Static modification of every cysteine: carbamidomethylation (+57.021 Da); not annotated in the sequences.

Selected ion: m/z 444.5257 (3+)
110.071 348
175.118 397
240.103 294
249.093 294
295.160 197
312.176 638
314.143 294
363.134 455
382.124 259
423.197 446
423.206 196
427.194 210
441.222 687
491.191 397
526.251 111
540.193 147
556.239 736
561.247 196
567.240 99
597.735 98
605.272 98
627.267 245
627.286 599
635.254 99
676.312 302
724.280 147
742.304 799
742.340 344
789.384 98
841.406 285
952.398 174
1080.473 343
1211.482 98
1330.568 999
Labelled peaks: 110.071 imm(H); 175.118 y1; 295.160 y2-NH3; 312.176 y2; 314.143 y5++; 363.134 b3; 423.197 prec-CH4SO+++; 423.206 y3-H2O; 427.194 b4-CH4SO; 441.222 y3; 491.191 b4; 556.239 y4; 627.286 y5; 724.280 y6-H2O; 742.304 y6; 841.406 y7; 952.398 y8-NH3; 1080.473 y9-NH3
Proposed sequence: M(ox)SQQVDADEHR, very strong, 99%
Calculated monoisotopic mass: 1330.5572 Da
Explained intensity: 66%
Observed mass: 1330.555 Da
Order taken from the database: M1-Q3

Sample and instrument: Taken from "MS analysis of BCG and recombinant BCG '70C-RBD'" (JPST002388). The study checks expression of a recombinant fusion protein (MPB70 C-terminal region with the SARS-CoV-2 spike receptor-binding domain) in Mycobacterium bovis BCG. Culture filtrate and cell lysate of parental BCG and recombinant BCG 70C-RBD were separated by SDS-PAGE, and bands near 40 and 60 kDa were analysed by LC-MS/MS. Conditions of this sample: organism: Mycobacterium bovis BCG; medium: Sauton medium; extract: SDS-PAGE gel band, in-gel trypsin digest. The protein sample was treated with trypsin for digestion. The mass spectrometer was TripleTOF 5600.